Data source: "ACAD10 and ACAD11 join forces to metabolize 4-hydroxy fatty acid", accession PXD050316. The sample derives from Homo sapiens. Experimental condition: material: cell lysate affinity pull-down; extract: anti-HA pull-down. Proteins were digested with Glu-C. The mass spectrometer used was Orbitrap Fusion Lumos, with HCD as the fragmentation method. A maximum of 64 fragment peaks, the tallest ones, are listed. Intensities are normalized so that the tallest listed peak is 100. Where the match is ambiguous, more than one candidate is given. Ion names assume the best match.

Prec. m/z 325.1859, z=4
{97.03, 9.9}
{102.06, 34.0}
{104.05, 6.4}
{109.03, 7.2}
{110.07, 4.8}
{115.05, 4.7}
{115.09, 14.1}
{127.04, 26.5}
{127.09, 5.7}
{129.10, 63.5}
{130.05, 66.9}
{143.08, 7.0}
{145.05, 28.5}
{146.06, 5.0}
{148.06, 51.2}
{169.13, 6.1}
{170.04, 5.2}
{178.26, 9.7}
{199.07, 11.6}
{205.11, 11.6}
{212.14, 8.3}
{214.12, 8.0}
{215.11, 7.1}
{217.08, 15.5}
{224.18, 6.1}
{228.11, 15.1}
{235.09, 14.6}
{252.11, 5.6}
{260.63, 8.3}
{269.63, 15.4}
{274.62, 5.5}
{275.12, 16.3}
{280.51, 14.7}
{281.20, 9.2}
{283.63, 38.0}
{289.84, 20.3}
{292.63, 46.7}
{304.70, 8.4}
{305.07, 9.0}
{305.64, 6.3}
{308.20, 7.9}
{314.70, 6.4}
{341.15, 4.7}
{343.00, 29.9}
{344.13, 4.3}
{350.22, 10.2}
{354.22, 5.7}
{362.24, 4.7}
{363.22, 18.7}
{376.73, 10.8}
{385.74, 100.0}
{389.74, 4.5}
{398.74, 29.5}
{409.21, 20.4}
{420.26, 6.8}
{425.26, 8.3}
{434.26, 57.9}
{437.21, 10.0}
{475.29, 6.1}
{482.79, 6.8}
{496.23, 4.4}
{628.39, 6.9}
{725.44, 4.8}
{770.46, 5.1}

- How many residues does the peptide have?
  The peptide is 13 residues long.

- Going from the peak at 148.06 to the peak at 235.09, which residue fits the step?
  The gap comes to 87.03. The residue that fits is serine (S), residue mass 87.03.

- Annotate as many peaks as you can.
  102.06: imm E | 115.09: a2 | 127.09: b3-H2O++ | 130.05: y1-H2O | 143.08: b2 | 148.06: y1 | 217.08: y2-H2O | 235.09: y2 | 289.84: b9+++ | 304.70: b6-H2O++ | 376.73: b8-H2O++ | 385.74: b8++ | 425.26: b9-H2O++ | 434.26: b9++ | 482.79: b10++ | 770.46: b8

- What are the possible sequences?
  AAKRKASGPPVSE - very strong, 99%

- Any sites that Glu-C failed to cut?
  Zero missed sites.

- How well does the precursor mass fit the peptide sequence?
  m/z (calc) = 325.1860; error = -0.4 ppm.

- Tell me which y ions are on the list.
  y1 and y2.